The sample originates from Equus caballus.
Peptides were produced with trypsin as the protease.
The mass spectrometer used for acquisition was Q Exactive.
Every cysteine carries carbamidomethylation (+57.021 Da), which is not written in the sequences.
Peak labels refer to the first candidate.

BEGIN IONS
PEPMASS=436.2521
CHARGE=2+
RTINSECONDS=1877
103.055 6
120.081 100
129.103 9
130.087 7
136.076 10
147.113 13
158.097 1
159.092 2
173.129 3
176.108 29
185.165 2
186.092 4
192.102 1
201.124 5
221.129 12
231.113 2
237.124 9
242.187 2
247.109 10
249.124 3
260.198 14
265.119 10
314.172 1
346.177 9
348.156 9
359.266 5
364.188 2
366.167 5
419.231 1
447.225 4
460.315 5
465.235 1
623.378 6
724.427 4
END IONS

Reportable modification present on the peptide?
No, none.

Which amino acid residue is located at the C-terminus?
Lysine, K.

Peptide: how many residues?
7 residues in total.

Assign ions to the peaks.
147.113 = y1; 260.198 = y2; 359.266 = y3; 460.315 = y4; 623.378 = y5; 724.427 = y6; 249.124 = b2; 129.103 = y1-H2O; 130.087 = y1-NH3; 242.187 = y2-H2O; 231.113 = b2-H2O; 221.129 = a2; 173.129 = int. TV-CO; 201.124 = int. TV; 237.124 = int. TY-CO; 247.109 = int. TY-H2O; 265.119 = int. TY; 346.177 = int. YTV-H2O; 348.156 = int. TYT-H2O; 364.188 = int. YTV; 366.167 = int. TYT; 465.235 = int. TYTV; 120.081 = Imm-F; 136.076 = Imm-Y

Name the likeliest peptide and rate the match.
FTYTVLK
Certainty: almost certain

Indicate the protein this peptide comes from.
Collagen type II alpha 1 chain (COL2A1, A0A5F5PIB7), residues 1471 to 1477.

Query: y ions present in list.
y1, y2, y3, y4, y5 and y6.

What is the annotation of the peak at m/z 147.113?
Assignment for m/z 147.113: y1, i.e. the last residue (K), charge 1+.